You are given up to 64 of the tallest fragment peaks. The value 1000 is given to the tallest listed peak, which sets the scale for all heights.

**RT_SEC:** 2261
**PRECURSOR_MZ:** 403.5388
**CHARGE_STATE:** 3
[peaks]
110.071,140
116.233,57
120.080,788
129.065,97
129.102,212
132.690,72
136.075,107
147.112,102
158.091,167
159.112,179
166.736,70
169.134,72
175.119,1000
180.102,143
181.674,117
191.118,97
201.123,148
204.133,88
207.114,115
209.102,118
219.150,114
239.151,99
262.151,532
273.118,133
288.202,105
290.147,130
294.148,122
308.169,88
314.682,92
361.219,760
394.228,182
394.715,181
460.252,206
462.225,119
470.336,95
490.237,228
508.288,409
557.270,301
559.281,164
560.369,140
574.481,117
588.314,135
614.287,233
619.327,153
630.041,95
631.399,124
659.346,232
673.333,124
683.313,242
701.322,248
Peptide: VRDGEGSFVSR (very strong, 99%)
Modified residues: none; Calculated mass: 1207.5945 Da; Explained intensity: 49%; Backbone bonds with an ion: 6 of 10; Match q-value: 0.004; Precursor neutral mass: 1207.595 Da
Peak labels:
y1	175.119
y2	262.151
y3	361.219
y4	508.288
b5	557.270
b6	614.287
b7	701.322
y1-NH3	158.091
b2-NH3	239.151
b2-NH3^2	120.080
b7-H2O	683.313

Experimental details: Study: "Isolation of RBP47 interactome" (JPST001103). organism=Arabidopsis thaliana. Proteolysis was carried out with trypsin. Note that the instrument was LTQ Orbitrap.